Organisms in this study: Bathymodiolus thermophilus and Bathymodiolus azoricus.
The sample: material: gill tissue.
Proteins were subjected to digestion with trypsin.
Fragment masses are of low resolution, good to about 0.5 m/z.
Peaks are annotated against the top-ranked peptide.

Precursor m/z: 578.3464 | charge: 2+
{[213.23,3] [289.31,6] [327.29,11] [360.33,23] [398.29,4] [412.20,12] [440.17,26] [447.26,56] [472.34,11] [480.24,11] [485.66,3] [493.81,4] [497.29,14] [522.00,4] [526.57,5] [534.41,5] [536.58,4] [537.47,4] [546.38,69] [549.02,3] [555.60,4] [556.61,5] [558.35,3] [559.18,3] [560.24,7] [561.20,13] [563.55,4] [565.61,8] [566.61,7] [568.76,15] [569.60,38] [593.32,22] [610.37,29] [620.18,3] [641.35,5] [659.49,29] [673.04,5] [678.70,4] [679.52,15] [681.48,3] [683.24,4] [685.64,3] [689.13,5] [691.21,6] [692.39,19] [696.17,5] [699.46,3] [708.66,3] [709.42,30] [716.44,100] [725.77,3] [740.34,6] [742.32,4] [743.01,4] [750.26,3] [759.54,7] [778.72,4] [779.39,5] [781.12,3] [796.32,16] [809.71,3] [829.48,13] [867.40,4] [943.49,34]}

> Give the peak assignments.
360.33 y3 | 447.26 y4 | 546.38 y5 | 659.49 y6 | 716.44 y7 | 829.48 y8 | 943.49 y9 | 472.34 y9²⁺ | 213.23 b2 | 327.29 b3 | 440.17 b4 | 497.29 b5 | 610.37 b6 | 709.42 b7 | 641.35 y6-H2O | 699.46 y7-NH3 | 480.24 b5-NH3 | 593.32 b6-NH3 | 692.39 b7-NH3 | 779.39 b8-NH3 | 412.20 a4 | 681.48 a7 | 569.60 precursor-H2O²⁺

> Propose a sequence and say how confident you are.
LVNIGIVSANR
Conf.: firm

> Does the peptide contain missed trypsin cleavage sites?
Zero missed sites.

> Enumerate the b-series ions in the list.
b2, b3, b4, b5, b6 and b7.

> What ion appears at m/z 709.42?
m/z 709.42 corresponds to b7, i.e. the first 7 residues (LVNIGIV), charge 1+.